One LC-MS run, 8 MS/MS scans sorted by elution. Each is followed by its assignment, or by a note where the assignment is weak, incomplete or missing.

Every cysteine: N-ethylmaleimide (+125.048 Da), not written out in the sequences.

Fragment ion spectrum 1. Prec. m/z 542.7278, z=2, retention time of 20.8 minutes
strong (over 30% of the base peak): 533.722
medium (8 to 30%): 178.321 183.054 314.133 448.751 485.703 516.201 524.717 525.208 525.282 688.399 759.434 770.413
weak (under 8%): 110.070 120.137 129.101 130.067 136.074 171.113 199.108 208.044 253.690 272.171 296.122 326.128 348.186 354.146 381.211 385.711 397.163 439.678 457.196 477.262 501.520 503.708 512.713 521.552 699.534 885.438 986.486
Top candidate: no confident match

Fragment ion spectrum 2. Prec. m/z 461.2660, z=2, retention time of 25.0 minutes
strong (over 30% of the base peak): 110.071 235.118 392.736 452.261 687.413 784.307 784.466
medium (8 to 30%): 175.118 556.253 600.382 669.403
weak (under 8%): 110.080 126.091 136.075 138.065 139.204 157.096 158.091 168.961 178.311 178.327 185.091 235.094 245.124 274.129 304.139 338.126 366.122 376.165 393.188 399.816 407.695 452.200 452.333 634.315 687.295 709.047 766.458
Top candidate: HPSAQLLR
Match probability: 85%
Also possible: none
Mass error: -1.9 ppm | Share of listed intensity explained: 81%
Explained peaks: 175.118 = y1, 600.382 = y5, 687.413 = y6, 784.466 = y7, 392.736 = y7(2+), 235.118 = b2, 393.188 = b4, 158.091 = y1-NH3, 669.403 = y6-H2O, 766.458 = y7-H2O, 304.139 = b3-H2O, 452.261 = precursor-H2O(2+), 157.096 = int PS-CO, 185.091 = int PS, 110.071 = imm. H

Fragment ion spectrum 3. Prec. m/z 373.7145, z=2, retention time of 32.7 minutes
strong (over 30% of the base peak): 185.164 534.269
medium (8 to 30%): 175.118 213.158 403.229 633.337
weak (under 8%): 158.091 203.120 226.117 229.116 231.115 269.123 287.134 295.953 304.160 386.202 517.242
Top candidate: unknown

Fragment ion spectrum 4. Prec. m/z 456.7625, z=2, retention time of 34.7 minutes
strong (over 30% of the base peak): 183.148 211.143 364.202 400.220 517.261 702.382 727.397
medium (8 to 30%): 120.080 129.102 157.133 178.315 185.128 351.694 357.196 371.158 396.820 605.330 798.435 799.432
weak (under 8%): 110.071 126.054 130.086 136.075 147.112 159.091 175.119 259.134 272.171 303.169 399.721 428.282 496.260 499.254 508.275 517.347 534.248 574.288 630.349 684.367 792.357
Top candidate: LPPPPTYK
Match probability: 90%
Also possible: none
Mass error: -1.3 ppm | Share of listed intensity explained: 51%
Explained peaks: 147.112 = y1, 508.275 = y4, 605.330 = y5, 303.169 = y5(2+), 702.382 = y6, 351.694 = y6(2+), 799.432 = y7, 400.220 = y7(2+), 211.143 = b2, 129.102 = y1-H2O, 130.086 = y1-NH3, 684.367 = y6-H2O, 183.148 = a2, 136.075 = imm. Y

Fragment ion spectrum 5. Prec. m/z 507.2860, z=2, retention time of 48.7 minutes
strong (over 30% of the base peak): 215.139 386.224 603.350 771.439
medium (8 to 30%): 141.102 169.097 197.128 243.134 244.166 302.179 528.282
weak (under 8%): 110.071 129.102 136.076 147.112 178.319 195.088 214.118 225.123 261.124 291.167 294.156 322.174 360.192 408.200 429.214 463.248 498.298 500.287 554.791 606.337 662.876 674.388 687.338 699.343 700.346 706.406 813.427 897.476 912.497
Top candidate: EIPAPYVPK
Match probability: 90%
Also possible: none
Mass error: -1.9 ppm | Share of listed intensity explained: 85%
Explained peaks: 147.112 = y1, 244.166 = y2, 603.350 = y5, 302.179 = y5(2+), 674.388 = y6, 771.439 = y7, 386.224 = y7(2+), 243.134 = b2, 129.102 = y1-H2O, 225.123 = b2-H2O, 322.174 = b3-H2O, 215.139 = a2, 141.102 = int PA-CO, 169.097 = int PA, 197.128 = int VP, 261.124 = int PY, 360.192 = int PYV, 429.214 = int PAPY, 528.282 = int PAPYV, 136.076 = imm. Y

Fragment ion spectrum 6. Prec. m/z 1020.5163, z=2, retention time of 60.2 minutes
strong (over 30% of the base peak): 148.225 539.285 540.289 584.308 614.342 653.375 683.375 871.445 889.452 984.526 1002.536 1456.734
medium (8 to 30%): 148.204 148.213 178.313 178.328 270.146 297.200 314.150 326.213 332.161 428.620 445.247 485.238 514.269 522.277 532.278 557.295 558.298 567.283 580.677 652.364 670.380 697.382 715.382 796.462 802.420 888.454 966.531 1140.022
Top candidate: TPTANVPTEEGFLPPASPSK
Match probability: 60%
Also possible: none
Explained peaks: 683.375 = y7, 796.462 = y8, 1456.734 = y14, 485.238 = b5, 584.308 = b6, 567.283 = b6-NH3, 270.146 = int PTA

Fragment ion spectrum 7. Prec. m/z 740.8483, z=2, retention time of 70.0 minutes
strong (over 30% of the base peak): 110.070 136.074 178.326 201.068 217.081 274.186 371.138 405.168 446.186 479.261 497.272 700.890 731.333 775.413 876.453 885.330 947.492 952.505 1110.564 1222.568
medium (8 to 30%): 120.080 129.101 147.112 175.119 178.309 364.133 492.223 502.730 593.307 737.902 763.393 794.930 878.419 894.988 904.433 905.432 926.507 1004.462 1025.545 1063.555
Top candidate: no peptide assigned

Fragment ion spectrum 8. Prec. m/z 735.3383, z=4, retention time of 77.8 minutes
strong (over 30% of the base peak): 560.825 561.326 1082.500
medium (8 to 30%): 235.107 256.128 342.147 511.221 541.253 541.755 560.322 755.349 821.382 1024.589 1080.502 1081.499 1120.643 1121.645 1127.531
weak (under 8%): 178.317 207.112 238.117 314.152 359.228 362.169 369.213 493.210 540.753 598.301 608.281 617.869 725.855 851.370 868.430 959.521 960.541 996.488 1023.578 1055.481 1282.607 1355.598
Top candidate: none found

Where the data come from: Species in the dataset: Yarrowia lipolytica and Rhodotorula toruloides. Conditions of this sample: strain: IFO0880; material: cells; method: label-free data-dependent acquisition, Orbitrap Fusion Lumos. The protease used was trypsin. Peptide fragmentation: HCD.